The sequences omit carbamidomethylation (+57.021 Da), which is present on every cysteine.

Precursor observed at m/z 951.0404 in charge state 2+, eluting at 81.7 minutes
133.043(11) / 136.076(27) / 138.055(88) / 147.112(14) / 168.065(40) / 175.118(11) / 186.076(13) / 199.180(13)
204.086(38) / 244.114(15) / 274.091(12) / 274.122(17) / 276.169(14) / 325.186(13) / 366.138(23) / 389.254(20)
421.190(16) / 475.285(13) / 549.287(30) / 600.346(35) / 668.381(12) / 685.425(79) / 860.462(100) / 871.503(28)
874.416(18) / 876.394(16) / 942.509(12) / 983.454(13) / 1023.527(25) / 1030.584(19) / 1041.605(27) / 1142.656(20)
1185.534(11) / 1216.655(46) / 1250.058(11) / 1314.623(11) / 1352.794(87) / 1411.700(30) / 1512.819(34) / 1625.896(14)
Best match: KFICPLTGLWPINTLK
Certainty: 99%
Modifications: only the fixed ones; Monoisotopic mass: 1900.0645 Da; Precursor mass error: +0.9 ppm; Explained intensity: 57%; Backbone bonds with an ion: 9 of 15; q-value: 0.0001; Protein match: Beta-2-glycoprotein 1 (APOH, P02749); Location: 63-78; Taxon: Homo sapiens; Observed mass: 1900.066 Da; Residues whose order the peaks leave open: K1-F2, P5-L6, G8-L9, P11-I12, N13-L15
Assigned peaks: y1 147.11, y4 475.29, y6 685.43, y7 871.50, y9 1041.61, y10 1142.66, y12 1352.79, y13 1512.82, y14 1625.90, b2 276.17, b3 389.25, b4 549.29, b7 860.46, b9 1030.58, b10 1216.66, y12-17(2+) 668.38, IC internal 274.12, PIN internal 325.19, FIC internal 421.19, imm C(cam) 133.04

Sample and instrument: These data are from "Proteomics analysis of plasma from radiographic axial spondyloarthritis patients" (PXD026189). Biological source: Homo sapiens. Experimental condition: material: depleted plasma; treatment: adalimumab; clinical group: axial spondyloarthritis, non-responder. Proteolytic enzyme: trypsin. Acquired on Q Exactive HF.